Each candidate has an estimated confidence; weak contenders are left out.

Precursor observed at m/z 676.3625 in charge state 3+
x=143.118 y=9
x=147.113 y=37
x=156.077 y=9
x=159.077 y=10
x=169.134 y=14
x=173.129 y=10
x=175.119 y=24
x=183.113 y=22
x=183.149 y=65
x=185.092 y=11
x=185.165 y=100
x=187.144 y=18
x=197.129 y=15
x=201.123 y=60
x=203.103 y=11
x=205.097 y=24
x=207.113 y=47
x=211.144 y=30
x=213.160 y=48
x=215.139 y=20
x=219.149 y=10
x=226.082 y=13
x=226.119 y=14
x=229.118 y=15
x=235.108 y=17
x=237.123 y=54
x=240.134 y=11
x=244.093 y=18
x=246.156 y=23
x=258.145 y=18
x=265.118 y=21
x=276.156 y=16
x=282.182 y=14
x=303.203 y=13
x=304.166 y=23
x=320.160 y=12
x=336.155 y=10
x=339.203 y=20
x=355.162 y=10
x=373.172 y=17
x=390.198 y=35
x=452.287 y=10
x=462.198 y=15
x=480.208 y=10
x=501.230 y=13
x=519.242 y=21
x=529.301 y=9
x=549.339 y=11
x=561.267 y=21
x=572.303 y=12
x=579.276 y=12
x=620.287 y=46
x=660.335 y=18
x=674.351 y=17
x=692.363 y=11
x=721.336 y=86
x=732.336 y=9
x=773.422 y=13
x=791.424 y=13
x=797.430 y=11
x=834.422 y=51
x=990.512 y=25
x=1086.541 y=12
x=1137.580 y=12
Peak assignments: 147.113 = y1, 159.077 = int TG, 173.129 = int VT-CO, 183.113 = int VT-H2O, 185.092 = int TT-H2O, 185.165 = a2, 187.144 = int IT-CO, 197.129 = int IT-H2O, 201.123 = int VT, 203.103 = int TT, 205.097 = int FG, 213.160 = b2, 215.139 = int IT, 226.082 = int EN-H2O, 244.093 = int EN, 258.145 = y2-H2O, 276.156 = y2, 304.166 = int VFG, 320.160 = int GYV, 373.172 = y3-NH3, 390.198 = y3, 501.230 = y4-H2O, 519.242 = y4, 529.301 = b6, 620.287 = y5, 674.351 = b7-H2O, 692.363 = b7, 721.336 = y6, 773.422 = b8-H2O, 791.424 = b8, 834.422 = y7, 990.512 = y9, 1137.580 = y10
Peptide call: IVTGTGYVVFGVITTENEK
Conf.: 99%
Molecular formula: C92H147N21O30 | Calculated mass: 2026.0623 Da | Neutral mass: 2026.066 Da

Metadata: The study examines how the fish pathogen Vibrio anguillarum adapts its proteome to conditions mimicking vibriosis: growth phase, oxidative stress, iron limitation and exposure to salmon serum (complement). Cell pellets and secretomes were profiled by label-free proteomics. Cultures in LB with 2% salt (LBs20) at 25°C harvested at several OD600 values or grown in M9va with salmon serum; pellet and secretome separated, bead homogenization, TCA precipitation, trypsin digestion, nanoLC-MS/MS on Ultimate 3000 with Q Exactive. Sample details: organism: Vibrio anguillarum. Enzyme used for proteolysis: trypsin. The mass spectrometer used was Q Exactive, with HCD as the fragmentation method.